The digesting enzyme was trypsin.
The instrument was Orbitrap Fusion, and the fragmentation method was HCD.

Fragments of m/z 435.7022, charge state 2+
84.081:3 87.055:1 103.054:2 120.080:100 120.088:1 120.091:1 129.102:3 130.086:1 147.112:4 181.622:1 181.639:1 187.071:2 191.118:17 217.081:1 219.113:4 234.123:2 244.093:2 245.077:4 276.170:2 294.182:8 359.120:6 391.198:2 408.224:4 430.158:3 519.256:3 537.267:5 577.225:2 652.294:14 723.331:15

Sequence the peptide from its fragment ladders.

The precursor at m/z 435.7022 with charge 2+ has a neutral mass of 869.390 Da.

y ions: C-terminus first, starting mass water plus a proton (19.018):
y1 147.112: +128.094 = K
y2 294.182: +147.070 = F
y3 408.224: +114.042 = N
y4 537.267: +129.043 = E
y5 652.294: +115.027 = D
y6 723.331: +71.037 = A
Mass difference, last y ion to MH+: 147.07 = F

b ladder from the N-terminus, baseline proton = 1.007:
b2 219.113: +218.106 = a mass that would fit A + F
b 577.225: +358.112 = an unread stretch
Taking water and the last b ion from MH+ leaves 275.16 = a mass that would fit F + K

Match: FADENFK, calculated mass 869.392 Da.

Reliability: 99%
Peak assignments:
mz,ion
84.08,Imm-K-NH3
87.06,Imm-N
120.08,Imm-F
129.10,y(1)-H2O
130.09,y(1)-NH3
147.11,y(1)
187.07,internal AD
191.12,a(2)
217.08,internal DE-CO
219.11,b(2)
244.09,internal EN
245.08,internal DE
276.17,y(2)-H2O
294.18,y(2)
359.12,internal DEN
391.20,y(3)-NH3
408.22,y(3)
430.16,internal ADEN
519.26,y(4)-H2O
537.27,y(4)
577.23,b(5)
652.29,y(5)
723.33,y(6)